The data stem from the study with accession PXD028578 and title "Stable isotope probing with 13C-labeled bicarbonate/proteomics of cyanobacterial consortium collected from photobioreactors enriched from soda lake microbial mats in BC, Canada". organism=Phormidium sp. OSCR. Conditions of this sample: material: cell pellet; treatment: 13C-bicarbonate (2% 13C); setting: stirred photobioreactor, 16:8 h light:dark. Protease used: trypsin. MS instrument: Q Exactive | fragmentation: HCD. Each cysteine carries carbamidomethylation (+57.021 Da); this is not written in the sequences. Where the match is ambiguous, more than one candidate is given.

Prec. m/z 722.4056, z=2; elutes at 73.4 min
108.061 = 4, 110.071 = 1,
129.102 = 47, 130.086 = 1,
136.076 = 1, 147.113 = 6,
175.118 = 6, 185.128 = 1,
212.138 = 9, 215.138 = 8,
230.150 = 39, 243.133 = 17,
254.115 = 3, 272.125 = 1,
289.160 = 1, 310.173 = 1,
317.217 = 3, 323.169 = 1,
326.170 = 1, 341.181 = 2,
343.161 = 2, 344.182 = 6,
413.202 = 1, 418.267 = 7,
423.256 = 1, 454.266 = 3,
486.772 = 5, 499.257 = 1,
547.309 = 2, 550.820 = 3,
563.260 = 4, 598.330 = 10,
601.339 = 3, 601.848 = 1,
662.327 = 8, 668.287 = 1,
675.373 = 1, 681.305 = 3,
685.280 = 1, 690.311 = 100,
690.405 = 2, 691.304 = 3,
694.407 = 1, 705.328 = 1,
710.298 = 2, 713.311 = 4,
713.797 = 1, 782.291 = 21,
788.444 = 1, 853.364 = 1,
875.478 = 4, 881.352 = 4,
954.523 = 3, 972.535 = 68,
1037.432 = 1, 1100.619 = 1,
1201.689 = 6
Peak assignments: {"147.11": "y1", "317.22": "y3", "418.27": "y4", "547.31": "y5", "675.37": "y6", "788.44": "y7", "875.48": "y8", "972.54": "y9", "486.77": "y9^2+", "1100.62": "y10", "550.82": "y10^2+", "1201.69": "y11", "601.34": "y11^2+", "243.13": "b2", "344.18": "b3", "129.10": "y1-18", "130.09": "y1-17", "954.52": "y9-18", "326.17": "b3-18", "454.27": "b4-18", "215.14": "a2"}
Call: LETKPSIQETGIK [99%]
Modified residues: none | Calculated mass: 1442.7981 Da | Precursor mass error: -1.0 ppm | Explained intensity: 44% | Neutral mass: 1442.797 Da | Specificity: one end was not made by the enzyme